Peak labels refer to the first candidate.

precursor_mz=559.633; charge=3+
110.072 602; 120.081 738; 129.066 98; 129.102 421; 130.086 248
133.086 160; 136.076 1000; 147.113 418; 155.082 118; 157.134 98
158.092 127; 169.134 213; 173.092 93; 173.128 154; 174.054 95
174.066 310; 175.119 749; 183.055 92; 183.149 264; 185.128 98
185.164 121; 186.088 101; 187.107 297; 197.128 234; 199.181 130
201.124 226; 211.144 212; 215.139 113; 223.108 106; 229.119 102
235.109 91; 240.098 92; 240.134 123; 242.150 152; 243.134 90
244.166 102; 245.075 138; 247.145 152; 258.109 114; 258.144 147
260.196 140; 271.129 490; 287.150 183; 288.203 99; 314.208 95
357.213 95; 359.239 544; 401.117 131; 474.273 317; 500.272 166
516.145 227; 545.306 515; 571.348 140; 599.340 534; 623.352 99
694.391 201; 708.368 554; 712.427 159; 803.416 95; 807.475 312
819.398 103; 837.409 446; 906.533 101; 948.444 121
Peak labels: 175.119 y1; 288.203 y2; 359.239 y3; 474.273 y4; 545.306 y5; 708.368 y6; 837.409 y7; 258.144 b2; 500.272 b4; 599.340 b5; 712.427 b6; 158.092 y1-NH3; 819.398 y7-H2O; 948.444 y8-NH3; 240.134 b2-H2O; 571.348 a5; 258.109 int(ADA); 136.076 Y immonium
Shortlist: {"KEEIVLQEYADALR": "near certain"}
Theoretical neutral mass: 1675.8781 Da
Intensity explained: 40%
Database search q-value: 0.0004
Protein's organism: Spodoptera frugiperda
Observed mass: 1675.877 Da
Stretches of unproven order: K1-E2, E3-I4

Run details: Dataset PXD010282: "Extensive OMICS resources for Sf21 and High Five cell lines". Species listed for the study: Spodoptera frugiperda and Trichoplusia ni. The sample: strain: Sf21; material: cells; extract: tryptic peptides, high pH reversed-phase prefractionated; method: MaxQuant Andromeda peak list, HCD FTMS. For digestion, trypsin was used. The software merged each recognised isotope cluster into one peak at charge 1.